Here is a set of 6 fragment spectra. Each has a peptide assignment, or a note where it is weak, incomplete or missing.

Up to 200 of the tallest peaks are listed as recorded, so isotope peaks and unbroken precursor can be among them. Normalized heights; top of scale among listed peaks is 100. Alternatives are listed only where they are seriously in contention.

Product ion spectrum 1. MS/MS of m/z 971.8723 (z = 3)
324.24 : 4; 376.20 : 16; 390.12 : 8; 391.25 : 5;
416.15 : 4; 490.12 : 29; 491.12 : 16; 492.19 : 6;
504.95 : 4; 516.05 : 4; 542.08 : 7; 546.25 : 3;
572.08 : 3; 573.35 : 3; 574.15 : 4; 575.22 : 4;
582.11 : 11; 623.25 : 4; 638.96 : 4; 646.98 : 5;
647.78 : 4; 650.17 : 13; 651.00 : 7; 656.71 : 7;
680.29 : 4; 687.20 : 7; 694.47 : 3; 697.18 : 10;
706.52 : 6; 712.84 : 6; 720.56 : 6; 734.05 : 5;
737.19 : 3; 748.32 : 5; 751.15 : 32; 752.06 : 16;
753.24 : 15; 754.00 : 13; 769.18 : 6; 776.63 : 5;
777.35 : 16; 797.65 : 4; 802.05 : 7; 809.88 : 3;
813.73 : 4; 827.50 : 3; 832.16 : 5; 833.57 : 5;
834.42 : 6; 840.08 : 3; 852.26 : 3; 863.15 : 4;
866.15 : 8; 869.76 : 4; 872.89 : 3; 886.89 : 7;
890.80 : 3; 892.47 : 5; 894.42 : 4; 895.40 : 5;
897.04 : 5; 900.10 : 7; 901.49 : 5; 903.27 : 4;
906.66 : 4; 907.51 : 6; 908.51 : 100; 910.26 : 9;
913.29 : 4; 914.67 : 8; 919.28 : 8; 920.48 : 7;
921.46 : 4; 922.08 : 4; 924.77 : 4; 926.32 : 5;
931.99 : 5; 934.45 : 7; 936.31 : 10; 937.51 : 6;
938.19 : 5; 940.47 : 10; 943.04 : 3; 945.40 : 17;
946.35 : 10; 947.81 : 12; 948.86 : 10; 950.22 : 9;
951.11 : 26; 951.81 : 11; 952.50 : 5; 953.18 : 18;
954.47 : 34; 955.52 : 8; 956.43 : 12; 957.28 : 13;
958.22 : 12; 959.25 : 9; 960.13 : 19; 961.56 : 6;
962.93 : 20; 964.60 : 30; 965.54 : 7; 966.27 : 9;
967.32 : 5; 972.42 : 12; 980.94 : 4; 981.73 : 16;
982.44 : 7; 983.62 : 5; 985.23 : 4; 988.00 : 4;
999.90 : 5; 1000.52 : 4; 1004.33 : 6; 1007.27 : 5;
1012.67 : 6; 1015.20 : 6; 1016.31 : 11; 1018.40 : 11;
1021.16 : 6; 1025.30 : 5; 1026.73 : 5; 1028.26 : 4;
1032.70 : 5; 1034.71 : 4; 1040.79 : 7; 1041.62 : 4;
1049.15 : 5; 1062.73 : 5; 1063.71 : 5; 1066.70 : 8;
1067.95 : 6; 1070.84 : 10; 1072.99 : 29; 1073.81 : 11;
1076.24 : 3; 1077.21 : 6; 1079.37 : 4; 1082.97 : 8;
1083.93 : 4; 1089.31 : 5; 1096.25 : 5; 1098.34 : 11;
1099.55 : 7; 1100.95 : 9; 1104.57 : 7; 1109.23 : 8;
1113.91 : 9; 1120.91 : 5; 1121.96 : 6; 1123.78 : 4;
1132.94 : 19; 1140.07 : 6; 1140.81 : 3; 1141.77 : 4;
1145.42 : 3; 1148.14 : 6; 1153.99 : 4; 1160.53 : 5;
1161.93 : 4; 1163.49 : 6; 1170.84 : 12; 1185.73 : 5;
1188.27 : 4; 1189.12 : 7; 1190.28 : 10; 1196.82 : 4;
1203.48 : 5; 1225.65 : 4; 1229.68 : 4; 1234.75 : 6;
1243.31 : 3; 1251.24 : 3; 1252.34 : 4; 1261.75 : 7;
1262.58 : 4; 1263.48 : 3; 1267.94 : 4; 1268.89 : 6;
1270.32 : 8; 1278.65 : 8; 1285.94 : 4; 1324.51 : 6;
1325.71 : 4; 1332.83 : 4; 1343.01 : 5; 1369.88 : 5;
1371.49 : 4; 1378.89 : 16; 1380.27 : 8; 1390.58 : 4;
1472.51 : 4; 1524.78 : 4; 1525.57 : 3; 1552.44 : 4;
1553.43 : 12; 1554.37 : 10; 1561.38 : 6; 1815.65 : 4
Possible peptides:
1) (+229.16)-FIPPEIGVLQSLQYFSITC(+57.02)NK(+229.16) via the M+1 peak	high
Interpreted peaks: y1 or y4(2+) = 376.20, y2 or b2 = 490.12, y3 = 650.17, y3 isotope = 651.00, y4 = 751.15, b14(2+) or b6-H2O = 908.51, b6 = 926.32, y6 = 951.11, y14-H2O(2+) = 956.43, b15(2+) = 981.73, y7 = 1098.34

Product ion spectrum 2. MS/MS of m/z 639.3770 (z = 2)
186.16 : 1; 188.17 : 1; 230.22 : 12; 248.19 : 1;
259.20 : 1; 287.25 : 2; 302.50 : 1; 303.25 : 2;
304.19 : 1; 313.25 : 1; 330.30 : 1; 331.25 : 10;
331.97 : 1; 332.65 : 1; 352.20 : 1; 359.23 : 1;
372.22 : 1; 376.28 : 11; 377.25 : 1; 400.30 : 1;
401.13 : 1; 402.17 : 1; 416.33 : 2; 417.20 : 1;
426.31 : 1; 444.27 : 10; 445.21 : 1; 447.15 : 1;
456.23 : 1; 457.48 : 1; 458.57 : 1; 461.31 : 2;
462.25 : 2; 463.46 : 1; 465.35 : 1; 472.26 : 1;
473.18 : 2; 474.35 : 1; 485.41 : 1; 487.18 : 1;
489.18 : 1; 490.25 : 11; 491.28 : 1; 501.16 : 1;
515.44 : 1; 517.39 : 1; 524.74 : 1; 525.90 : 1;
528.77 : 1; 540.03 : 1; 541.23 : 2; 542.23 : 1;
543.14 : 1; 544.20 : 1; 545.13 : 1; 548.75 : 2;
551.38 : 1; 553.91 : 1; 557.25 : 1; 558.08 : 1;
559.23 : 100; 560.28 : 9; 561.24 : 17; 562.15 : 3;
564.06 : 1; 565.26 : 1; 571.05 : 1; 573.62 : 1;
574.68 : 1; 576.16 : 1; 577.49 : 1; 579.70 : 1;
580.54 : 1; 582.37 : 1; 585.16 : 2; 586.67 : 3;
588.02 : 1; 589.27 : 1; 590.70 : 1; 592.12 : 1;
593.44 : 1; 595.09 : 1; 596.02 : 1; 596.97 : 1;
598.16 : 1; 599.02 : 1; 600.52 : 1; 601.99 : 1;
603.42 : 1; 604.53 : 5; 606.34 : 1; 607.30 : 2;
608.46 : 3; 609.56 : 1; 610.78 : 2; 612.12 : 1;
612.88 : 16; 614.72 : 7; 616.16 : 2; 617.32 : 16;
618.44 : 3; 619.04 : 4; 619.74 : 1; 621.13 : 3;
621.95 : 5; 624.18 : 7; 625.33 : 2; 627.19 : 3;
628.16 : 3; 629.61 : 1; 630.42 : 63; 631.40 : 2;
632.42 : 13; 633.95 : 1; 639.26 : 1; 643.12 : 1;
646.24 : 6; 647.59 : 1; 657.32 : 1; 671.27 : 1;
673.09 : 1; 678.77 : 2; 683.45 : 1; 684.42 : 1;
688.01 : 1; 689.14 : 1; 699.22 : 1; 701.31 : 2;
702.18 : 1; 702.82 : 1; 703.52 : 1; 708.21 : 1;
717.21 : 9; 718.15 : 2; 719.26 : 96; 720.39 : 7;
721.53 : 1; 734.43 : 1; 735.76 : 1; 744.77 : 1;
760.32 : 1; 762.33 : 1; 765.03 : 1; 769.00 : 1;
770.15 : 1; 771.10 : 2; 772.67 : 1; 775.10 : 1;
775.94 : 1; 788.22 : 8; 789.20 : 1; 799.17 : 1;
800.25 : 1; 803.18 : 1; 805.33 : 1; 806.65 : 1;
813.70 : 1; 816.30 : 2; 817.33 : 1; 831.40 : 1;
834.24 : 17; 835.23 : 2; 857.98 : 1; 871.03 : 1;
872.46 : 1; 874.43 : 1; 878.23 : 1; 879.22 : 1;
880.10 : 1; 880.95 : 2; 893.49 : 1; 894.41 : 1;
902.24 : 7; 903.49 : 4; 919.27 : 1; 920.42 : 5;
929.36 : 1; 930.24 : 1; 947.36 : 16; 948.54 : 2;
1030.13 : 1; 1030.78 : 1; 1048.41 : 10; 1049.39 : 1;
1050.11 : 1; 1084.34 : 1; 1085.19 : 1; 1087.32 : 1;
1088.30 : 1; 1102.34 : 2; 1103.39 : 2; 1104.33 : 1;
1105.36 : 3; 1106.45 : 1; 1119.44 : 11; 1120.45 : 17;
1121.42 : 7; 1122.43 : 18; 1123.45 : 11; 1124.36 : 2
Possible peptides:
1) (+229.16)-TLN(+0.98)SAANK(+229.16)	high
Interpreted peaks: a1 = 303.25, b1 = 331.25, y1 = 376.28, y1 isotope = 377.25, b2 = 444.27, b2 isotope = 445.21, y2-NH3 = 473.18, y2-NH3 isotope = 474.35, y2 = 490.25, y2 isotope = 491.28, b3 = 559.23, b3 isotope = 560.28, y3 = 561.24, y3 isotope = 562.15, b4-H2O = 628.16, prec-H2O(2+) = 630.42, y4 = 632.42, b4 = 646.24, y5-H2O = 701.31, y5-H2O isotope = 702.18, b5 = 717.21, b5 isotope = 718.15, y5 = 719.26, y5 isotope = 720.39, b6 = 788.22, b6 isotope = 789.20, y6-H2O = 816.30, y6-H2O isotope = 817.33, y6 = 834.24, y6 isotope = 835.23, b7 = 902.24, y7 = 947.36, y7 isotope = 948.54

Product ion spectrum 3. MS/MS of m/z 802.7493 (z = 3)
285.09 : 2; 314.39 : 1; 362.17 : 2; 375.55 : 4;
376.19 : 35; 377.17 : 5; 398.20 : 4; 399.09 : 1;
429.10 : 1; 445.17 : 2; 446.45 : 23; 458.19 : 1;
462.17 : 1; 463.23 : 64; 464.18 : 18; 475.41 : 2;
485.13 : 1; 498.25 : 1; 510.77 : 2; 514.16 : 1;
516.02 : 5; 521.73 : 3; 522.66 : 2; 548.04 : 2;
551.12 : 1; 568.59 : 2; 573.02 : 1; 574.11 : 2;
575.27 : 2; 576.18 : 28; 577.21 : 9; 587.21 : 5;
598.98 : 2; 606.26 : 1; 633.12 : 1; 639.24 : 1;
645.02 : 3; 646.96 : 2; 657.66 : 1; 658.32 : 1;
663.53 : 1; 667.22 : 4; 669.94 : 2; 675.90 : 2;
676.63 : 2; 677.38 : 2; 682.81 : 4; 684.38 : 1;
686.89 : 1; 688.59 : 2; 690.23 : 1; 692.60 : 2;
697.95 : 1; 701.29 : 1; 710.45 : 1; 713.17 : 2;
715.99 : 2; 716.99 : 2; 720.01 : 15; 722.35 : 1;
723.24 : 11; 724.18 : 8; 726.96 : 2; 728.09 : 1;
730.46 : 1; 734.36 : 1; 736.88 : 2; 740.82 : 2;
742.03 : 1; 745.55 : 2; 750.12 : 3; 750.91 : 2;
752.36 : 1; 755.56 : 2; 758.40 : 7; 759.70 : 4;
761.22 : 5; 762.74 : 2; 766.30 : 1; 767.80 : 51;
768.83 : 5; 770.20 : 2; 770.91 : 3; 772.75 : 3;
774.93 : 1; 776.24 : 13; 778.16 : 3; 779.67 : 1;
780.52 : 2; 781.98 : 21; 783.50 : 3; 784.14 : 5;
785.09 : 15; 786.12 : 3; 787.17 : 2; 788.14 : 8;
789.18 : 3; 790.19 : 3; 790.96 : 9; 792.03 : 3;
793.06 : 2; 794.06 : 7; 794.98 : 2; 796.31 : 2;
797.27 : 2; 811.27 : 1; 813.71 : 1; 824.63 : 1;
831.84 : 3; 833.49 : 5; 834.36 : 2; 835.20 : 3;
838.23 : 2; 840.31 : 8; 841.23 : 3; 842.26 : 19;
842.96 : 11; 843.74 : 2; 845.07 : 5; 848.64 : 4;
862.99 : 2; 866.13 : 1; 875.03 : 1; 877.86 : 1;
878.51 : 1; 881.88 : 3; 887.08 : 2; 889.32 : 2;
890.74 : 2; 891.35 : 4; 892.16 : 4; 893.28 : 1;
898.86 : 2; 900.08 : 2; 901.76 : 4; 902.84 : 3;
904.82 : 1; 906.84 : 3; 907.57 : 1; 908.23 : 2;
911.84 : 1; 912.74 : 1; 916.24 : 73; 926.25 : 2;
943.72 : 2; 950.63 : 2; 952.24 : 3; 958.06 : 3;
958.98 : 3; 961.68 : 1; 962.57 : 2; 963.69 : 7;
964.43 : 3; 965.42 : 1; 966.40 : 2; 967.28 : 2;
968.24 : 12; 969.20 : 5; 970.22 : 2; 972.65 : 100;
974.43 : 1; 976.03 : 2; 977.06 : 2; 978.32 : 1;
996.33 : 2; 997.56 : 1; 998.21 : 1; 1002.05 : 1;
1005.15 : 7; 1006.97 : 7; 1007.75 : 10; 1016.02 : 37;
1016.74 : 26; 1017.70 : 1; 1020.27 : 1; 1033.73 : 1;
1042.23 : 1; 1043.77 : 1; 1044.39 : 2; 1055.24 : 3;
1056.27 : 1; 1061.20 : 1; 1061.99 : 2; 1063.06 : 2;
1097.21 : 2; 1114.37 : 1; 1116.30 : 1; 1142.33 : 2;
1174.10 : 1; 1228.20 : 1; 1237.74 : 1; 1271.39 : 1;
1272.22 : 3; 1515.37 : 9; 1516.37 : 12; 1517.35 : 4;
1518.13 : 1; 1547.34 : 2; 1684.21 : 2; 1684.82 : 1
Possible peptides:
1) NGLLSNQLQSSEDEPAFISK(+229.16)	high
Interpreted peaks: y1 = 376.19, y1 isotope = 377.17, b4 = 398.20, b4 isotope = 399.09, y6(2+) = 446.45, y2 = 463.23, y2 isotope = 464.18, y3 = 576.18, y3 isotope = 577.21, y11(2+) = 720.01, y4 = 723.24, b14(2+) = 758.40, y5-H2O = 776.24, b8 or y13(2+) = 840.31, b16(2+) = 842.26, y6 = 891.35, b17(2+) = 916.24, b9 = 968.24, b9 isotope = 969.20, b18(2+) = 972.65, b19(2+) = 1016.02, b10 = 1055.24, b10 isotope = 1056.27, b14 = 1515.37

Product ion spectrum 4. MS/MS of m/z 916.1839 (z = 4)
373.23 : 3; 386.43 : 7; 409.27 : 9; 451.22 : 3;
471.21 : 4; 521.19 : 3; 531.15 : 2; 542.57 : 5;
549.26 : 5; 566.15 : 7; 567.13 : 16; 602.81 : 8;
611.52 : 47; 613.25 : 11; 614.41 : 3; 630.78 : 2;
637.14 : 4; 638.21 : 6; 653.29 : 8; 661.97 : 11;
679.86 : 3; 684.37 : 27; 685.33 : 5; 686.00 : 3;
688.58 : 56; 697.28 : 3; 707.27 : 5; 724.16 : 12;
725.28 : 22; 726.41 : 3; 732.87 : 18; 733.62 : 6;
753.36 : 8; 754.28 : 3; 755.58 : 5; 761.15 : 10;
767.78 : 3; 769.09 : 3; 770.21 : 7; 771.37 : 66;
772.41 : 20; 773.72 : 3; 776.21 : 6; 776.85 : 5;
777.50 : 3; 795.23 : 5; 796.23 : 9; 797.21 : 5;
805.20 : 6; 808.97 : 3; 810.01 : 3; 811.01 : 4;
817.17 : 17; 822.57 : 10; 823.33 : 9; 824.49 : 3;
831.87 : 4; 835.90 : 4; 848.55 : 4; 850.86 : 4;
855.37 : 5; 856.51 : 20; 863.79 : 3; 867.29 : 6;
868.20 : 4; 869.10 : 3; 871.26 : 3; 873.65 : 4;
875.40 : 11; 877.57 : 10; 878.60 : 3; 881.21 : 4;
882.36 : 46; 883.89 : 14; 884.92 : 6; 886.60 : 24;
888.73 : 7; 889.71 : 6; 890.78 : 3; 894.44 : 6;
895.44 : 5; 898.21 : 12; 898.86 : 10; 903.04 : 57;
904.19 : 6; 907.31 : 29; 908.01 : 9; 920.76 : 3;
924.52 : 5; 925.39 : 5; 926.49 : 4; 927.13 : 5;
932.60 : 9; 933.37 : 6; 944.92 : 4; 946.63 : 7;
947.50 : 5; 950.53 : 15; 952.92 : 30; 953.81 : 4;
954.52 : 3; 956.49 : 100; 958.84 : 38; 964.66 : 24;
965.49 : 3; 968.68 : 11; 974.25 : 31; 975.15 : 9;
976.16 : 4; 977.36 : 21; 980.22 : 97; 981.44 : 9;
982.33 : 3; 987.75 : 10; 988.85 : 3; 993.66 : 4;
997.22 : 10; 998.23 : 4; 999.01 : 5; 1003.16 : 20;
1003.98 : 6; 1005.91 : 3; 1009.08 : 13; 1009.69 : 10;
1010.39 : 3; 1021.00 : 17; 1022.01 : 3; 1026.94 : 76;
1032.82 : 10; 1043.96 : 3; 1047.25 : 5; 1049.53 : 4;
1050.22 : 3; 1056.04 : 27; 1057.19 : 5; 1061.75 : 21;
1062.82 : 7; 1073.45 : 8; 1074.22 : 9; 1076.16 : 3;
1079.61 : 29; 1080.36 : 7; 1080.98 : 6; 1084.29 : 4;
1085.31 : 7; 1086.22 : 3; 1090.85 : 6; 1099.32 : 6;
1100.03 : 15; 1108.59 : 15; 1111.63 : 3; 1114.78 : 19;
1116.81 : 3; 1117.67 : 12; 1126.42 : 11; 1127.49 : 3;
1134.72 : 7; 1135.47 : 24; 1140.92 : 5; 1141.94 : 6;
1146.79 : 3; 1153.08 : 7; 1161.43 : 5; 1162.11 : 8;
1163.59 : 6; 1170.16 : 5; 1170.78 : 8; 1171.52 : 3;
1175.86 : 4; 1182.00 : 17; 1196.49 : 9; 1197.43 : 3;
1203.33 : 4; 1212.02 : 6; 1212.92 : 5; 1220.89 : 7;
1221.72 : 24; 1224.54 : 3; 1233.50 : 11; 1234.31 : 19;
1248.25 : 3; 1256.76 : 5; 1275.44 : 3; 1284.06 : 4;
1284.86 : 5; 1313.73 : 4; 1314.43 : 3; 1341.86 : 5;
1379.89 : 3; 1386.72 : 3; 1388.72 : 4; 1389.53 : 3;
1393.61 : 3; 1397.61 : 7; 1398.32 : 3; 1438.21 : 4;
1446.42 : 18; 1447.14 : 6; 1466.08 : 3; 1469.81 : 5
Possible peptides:
1) (+229.16)-IQAAASPPANATAASDTNAGDRGQTNNAASASASN(+0.98)ST	medium
Interpreted peaks: y4 = 409.27, b2 = 471.21, y6 = 567.13, b11(2+) = 611.52, b4 = 613.25, b4 isotope = 614.41, y7 = 638.21, b5 = 684.37, b5 isotope = 685.33, y8 = 725.28, y8 isotope = 726.41, b6-H2O = 753.36, b6-H2O isotope = 754.28, b6 = 771.37, b6 isotope = 772.41, y9 = 796.23, y9 isotope = 797.21, y10 = 867.29, y10 isotope = 868.20, b18-H2O(2+) = 932.60, b19(2+) = 977.36, y22(2+) = 1056.04, y24(2+) = 1135.47, y25(2+) = 1170.78, y13 = 1196.49, y13 isotope = 1197.43, b11 = 1221.72, b24(2+) = 1233.50, y31(2+) = 1446.42

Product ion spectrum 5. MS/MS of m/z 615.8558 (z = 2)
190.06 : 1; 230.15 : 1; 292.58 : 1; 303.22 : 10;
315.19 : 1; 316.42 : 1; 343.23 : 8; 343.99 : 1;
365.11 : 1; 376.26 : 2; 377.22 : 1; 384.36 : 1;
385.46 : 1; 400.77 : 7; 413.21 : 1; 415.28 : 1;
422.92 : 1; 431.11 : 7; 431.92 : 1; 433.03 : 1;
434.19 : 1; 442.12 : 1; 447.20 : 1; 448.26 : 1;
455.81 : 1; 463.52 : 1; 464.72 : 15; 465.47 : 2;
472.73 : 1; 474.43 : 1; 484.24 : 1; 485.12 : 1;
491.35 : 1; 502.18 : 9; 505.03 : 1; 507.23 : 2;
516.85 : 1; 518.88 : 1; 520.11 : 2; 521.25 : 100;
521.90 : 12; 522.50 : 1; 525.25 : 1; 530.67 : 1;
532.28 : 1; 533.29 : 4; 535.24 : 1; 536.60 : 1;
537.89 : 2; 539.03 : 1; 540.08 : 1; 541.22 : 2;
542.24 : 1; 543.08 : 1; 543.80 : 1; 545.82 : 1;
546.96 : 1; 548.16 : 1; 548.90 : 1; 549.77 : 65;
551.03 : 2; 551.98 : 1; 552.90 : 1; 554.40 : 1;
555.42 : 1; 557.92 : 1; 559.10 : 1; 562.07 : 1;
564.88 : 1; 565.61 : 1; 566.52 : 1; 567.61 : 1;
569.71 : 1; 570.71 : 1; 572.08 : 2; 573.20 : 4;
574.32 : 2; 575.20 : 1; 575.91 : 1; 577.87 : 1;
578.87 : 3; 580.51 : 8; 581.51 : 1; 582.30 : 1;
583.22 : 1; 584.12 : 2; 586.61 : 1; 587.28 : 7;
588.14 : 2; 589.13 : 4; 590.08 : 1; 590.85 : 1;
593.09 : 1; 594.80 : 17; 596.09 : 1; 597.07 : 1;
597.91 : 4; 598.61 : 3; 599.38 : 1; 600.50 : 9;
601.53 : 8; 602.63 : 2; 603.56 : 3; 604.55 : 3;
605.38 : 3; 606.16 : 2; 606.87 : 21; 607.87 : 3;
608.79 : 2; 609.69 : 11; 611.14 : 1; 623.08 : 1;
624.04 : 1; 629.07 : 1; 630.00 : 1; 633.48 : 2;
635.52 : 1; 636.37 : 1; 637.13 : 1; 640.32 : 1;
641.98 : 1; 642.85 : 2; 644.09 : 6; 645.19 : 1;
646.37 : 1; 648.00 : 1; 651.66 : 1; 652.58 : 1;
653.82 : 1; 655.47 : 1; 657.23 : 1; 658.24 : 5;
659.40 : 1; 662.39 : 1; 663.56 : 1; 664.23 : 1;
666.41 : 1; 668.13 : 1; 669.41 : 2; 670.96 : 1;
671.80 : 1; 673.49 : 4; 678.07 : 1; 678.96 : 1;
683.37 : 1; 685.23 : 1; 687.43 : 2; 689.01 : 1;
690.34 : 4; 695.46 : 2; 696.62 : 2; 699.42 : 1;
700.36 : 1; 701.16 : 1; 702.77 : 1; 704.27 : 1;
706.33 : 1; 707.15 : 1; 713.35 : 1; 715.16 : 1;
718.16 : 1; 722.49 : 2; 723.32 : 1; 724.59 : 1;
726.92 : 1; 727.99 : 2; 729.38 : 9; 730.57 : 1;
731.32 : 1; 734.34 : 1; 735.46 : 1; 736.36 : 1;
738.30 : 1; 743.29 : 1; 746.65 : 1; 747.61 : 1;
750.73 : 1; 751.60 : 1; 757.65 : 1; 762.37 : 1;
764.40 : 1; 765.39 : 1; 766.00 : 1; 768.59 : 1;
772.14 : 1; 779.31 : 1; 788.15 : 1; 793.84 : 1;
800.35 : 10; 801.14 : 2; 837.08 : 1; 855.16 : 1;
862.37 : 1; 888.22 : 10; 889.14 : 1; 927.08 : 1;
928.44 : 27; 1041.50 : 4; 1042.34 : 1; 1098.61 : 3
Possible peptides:
1) (+229.16)-LPFAAAQIGN	high
Interpreted peaks: y3 = 303.22, b1 = 343.23, y4 = 431.11, y4 isotope = 431.92, y5 = 502.18, y6 = 573.20, b3 = 587.28, b3 isotope = 588.14, prec-H2O(2+) = 606.87, b4 = 658.24, b4 isotope = 659.40, b5 = 729.38, b5 isotope = 730.57, b6 = 800.35, y9 = 888.22, y9 isotope = 889.14, b7 = 928.44, b8 = 1041.50, b8 isotope = 1042.34, b9 = 1098.61

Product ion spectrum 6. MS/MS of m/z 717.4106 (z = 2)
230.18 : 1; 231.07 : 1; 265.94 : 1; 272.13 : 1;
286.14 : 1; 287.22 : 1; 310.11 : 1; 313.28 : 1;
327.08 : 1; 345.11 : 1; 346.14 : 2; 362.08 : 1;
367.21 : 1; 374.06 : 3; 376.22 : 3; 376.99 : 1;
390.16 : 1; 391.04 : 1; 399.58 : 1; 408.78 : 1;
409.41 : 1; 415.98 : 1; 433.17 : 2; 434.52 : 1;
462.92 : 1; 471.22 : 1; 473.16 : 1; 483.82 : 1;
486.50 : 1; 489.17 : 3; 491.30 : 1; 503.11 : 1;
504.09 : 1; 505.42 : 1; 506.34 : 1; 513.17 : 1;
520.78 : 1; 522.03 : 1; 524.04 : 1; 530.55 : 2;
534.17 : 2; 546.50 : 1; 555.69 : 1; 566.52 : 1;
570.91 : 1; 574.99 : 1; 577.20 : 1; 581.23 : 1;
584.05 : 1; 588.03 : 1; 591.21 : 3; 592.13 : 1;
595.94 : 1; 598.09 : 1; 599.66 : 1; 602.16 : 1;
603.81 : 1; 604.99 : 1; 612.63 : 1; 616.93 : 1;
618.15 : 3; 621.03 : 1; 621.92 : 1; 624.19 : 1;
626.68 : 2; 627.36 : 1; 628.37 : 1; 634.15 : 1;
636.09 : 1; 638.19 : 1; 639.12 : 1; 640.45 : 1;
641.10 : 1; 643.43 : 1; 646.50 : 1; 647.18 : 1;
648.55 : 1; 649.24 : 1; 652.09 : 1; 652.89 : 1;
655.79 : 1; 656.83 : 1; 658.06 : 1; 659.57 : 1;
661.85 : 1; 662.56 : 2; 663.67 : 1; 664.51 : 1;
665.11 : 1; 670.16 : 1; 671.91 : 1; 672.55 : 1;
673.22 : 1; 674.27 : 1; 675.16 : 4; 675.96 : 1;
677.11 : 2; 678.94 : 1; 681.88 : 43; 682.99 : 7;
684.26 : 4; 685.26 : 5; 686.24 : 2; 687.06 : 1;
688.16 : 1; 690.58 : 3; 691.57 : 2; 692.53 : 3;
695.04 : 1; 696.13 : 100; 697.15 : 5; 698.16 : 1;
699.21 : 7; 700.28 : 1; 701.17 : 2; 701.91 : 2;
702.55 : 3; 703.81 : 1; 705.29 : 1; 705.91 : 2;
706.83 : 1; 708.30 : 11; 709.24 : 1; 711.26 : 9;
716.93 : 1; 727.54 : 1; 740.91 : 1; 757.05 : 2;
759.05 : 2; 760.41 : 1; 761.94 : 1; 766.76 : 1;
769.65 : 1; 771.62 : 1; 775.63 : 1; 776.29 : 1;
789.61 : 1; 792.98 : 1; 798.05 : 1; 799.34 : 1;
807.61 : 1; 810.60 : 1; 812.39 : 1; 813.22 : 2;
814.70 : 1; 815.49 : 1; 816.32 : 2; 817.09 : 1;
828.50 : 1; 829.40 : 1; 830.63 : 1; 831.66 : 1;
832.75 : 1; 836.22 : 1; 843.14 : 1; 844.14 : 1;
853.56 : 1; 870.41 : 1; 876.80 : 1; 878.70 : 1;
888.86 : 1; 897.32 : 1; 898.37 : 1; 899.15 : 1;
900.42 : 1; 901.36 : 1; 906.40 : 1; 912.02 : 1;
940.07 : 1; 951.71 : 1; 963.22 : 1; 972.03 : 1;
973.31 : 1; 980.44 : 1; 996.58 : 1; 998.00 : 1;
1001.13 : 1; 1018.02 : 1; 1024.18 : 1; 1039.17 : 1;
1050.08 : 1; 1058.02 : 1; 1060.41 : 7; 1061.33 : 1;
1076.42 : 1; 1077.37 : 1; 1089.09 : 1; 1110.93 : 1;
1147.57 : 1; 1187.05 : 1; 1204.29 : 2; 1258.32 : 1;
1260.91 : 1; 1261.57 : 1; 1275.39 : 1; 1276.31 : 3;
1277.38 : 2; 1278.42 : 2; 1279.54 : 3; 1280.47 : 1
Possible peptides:
1) (+229.16)-GSPFGPAGTGK(+229.16)	fairly high
Interpreted peaks: a2 = 346.14, b2 = 374.06, y1 = 376.22, y4 = 591.21, y4 isotope = 592.13, b4 = 618.15, b5 = 675.16, prec-H2O(2+) = 708.30, y7 = 816.32, y9 = 1060.41, y9 isotope = 1061.33

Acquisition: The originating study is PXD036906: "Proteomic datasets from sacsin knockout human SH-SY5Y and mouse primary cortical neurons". Sample: Mus musculus. Cleavage enzyme: trypsin. Fragmentation method: CID. Fragment masses are of low resolution, good to about 0.5 m/z.